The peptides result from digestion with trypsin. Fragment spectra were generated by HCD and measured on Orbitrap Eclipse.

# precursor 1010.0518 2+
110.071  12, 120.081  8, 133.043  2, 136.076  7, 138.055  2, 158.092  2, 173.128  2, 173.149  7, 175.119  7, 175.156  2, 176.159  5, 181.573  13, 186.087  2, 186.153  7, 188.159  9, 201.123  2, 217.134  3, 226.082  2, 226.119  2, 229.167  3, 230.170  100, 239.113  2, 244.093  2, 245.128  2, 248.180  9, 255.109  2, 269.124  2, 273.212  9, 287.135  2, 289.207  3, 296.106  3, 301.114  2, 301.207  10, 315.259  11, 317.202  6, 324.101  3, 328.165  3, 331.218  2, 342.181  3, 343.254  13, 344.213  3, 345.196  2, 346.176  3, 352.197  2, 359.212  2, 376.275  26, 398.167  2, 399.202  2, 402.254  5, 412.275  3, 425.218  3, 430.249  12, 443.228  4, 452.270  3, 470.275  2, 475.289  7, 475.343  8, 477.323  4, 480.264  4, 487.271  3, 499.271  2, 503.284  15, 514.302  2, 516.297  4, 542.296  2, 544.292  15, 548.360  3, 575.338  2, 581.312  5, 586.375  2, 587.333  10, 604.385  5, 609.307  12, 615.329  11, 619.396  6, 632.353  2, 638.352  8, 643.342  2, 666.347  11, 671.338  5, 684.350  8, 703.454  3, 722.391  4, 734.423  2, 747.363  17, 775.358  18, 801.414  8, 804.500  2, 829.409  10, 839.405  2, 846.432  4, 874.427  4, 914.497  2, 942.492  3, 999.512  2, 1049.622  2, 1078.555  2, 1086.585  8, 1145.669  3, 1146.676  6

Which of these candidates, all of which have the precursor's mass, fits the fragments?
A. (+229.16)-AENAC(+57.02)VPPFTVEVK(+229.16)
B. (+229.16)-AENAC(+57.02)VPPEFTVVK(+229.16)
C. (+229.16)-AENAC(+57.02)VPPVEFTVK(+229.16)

A = (+229.16)-AENAC(+57.02)VPPFTVEVK(+229.16). Matched b and y ions by option: 12 for A, 9 for B and 9 for C.

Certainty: 99%
Fragment matches:
376.275	y1
475.343	y2
604.385	y3
703.454	y4
804.500	y5
1145.669	y8
301.207	b1
430.249	b2
544.292	b3
615.329	b4
775.358	b5
874.427	b6
586.375	y3-H2O
273.212	a1
402.254	a2
516.297	a3
587.333	a4
747.363	a5
846.432	a6
328.165	internal PFT-H2O
342.181	internal PPF
346.176	internal PFT
443.228	internal PPFT
542.296	internal PPFTV
671.338	internal PPFTVE
120.081	immonium F
133.043	immonium C(cam)
230.170	tag ion
Further peaks fit a co-eluting peptide: (+229.16)-LC(+57.02)YYIGATDDAATK(+229.16) (2+), giving y2 477.323, b2 503.284, y3 548.360, y4 619.396, b3 666.347, y5 734.423, b4 829.409, b5 942.492, b6 999.512, y9 1078.555